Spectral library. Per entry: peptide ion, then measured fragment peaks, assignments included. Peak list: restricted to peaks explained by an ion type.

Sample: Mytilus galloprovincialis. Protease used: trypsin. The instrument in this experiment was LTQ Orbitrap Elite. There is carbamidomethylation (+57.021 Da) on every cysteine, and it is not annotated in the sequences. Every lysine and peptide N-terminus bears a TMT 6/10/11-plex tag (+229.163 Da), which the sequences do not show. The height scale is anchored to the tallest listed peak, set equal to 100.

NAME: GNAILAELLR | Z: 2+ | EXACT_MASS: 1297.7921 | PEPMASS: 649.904
      m/z intensity     label
  175.119        77        y1
  230.170        95 intact tag
  444.278        25        a3
  472.270        65        b3
  557.359        27        a4
  585.355        86        b4
  698.436        58        b5
  769.471        56        b6
  898.516       100        b7
$$$$
Confidence: high, 99%